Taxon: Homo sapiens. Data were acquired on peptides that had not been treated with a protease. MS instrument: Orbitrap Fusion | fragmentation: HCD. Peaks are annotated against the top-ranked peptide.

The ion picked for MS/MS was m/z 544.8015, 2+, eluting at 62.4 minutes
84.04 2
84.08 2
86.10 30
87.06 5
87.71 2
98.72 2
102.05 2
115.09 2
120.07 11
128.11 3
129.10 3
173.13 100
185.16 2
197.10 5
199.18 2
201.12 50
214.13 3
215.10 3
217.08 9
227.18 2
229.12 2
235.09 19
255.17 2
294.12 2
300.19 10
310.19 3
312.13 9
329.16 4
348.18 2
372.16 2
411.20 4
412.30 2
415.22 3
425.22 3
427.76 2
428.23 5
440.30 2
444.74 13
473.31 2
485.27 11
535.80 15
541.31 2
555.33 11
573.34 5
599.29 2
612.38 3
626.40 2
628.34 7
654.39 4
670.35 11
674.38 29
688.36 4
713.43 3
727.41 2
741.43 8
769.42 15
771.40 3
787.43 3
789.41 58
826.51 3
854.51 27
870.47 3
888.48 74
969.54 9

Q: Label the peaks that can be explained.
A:
173.13: a2
888.48: y8
789.41: y7
201.12: b2
86.10: immonium L/I
674.38: y6
854.51: b8
235.09: y2
535.80: p-H2O^2
444.74: y8^2
485.27: b9^2
120.07: y1
300.19: b3
969.54: b9
217.08: y2-H2O
741.43: b7
628.34: b6
428.23: int VDGR
329.16: int DGR
214.13: int GR
870.47: y8-H2O
771.40: y7-H2O
415.22: b4
713.43: a7
215.10: int VD
229.12: int ID
199.18: int II-CO
102.05: y1-H2O
348.18: y3
227.18: int II
427.76: b8^2
440.30: int GRII

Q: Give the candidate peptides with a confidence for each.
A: SLVDGRIIDT
Match confidence: 0.99

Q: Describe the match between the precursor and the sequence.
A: The calculated m/z is 544.8009, so the error is +1.0 ppm.

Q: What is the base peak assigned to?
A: That peak, m/z 173.13, is a2: the first 2 residues (SL), charge 1+, minus CO.

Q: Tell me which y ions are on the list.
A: y1, y2, y3, y6, y7 and y8.